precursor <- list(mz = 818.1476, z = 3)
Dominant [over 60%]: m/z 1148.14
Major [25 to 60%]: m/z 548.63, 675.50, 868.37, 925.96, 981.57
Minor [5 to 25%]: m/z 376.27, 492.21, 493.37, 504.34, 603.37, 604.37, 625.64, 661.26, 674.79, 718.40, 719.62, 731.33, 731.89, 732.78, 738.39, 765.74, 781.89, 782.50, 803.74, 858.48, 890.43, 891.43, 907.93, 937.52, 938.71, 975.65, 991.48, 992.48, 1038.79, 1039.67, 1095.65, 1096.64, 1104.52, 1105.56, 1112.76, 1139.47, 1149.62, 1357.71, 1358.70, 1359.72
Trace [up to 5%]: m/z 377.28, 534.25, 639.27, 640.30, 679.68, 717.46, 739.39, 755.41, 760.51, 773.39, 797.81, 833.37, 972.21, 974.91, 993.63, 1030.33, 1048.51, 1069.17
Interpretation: [+229.1629]-FDFVK[+229.1629]PGVITGDDVQK[+229.1629] 99%
PTMs: a TMT 6/10/11-plex tag on the N-terminus, a TMT 6/10/11-plex tag on K5 and a TMT 6/10/11-plex tag on K16
Monoisotopic mass: 2451.3982 Da
Precursor mass error: +9.3 ppm
Intensity explained: 57%
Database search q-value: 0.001
From protein: Fructose-bisphosphate aldolase class 2 (fbaA, P0AB72)
Residues: 5-20
Organism: Escherichia coli
Termini: one end was not made by the enzyme
Order taken from the database: P6-G7
Fragment assignments:
376.27,y_1
492.21,b_2
493.37,b_2+i
504.34,y_2
548.63,b_5^2
603.37,y_3
604.37,y_3+i
625.64,b_7^2
639.27,b_3
674.79,b_8^2
718.40,y_4
731.89,b_9^2
738.39,b_4
739.39,b_4+i
781.89,b_10^2
833.37,y_5
858.48,y_12^2
868.37,b_12^2
890.43,y_6
891.43,y_6+i
925.96,b_13^2
974.91,b_14^2
981.57,y_14^2
991.48,y_7
992.48,y_7+i
1038.79,y_15^2
1095.65,b_5
1096.64,b_5+i
1104.52,y_8
1105.56,y_8+i
1357.71,y_11

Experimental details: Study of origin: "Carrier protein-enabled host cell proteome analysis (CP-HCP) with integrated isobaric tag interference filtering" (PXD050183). The sample material stems from Escherichia coli. Sample conditions: strain: DH5-alpha; material: cell lysate digest; medium: LB broth. Peptides were generated by digestion with trypsin. MS/MS on Orbitrap Fusion, fragmentation by CID. Fragment tolerance: 0.5 m/z.